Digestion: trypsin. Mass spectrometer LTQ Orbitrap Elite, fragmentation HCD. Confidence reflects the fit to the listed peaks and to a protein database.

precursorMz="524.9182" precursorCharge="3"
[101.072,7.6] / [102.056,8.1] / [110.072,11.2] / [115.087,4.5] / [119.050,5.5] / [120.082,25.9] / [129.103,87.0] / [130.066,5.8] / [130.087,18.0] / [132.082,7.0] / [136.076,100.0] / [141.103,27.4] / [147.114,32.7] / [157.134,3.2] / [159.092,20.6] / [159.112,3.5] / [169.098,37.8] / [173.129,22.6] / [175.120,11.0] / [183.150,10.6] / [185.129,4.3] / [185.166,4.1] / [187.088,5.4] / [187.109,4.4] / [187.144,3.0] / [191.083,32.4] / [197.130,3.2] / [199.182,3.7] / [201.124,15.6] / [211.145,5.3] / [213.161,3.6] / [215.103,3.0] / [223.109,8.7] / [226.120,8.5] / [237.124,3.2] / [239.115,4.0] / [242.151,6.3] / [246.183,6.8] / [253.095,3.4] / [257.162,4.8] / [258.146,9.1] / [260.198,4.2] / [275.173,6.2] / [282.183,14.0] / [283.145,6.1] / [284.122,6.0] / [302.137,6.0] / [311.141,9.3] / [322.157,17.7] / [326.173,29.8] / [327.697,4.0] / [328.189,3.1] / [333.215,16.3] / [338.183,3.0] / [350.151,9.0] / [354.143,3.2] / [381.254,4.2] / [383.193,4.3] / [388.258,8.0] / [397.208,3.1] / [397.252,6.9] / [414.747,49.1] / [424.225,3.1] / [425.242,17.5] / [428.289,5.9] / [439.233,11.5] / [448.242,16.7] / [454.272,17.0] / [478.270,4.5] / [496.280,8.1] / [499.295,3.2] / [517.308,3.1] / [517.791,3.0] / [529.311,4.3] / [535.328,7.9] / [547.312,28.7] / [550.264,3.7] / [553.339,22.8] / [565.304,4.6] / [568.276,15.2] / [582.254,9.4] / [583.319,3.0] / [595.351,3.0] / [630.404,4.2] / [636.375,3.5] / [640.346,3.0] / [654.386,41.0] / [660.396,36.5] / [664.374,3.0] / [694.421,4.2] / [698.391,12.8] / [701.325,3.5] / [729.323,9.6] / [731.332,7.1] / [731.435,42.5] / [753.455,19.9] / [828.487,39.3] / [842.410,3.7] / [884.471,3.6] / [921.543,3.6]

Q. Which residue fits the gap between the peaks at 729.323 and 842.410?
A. Spacing 113.087 -> leucine or isoleucine (L/I), residue mass 113.084.

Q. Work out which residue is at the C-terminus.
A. Arginine, written R.

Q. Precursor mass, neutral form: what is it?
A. That works out to 1571.733 Da: (m/z − 1.00728) × 3.

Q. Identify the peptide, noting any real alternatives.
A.
  DLTHDFLYETYR 0.99

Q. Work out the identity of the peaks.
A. y1 +R (175.12); y2 +Y (338.18); y3 +T (439.23); y4 +E (568.28); y5 +Y (731.33); b5 (582.25); b6 +F (729.32); b7 +L (842.41); y4-H2O (550.26); a2 (201.12); a6 (701.33); Imm-E (102.06); Imm-H (110.07); Imm-F (120.08); Imm-Y (136.08)

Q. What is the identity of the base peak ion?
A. The ion Imm-Y accounts for m/z 136.076: the immonium ion of tyrosine.

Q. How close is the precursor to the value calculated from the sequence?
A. The calculated m/z equals 524.9158; accordingly, the error equals +4.5 ppm.

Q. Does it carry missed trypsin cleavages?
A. No.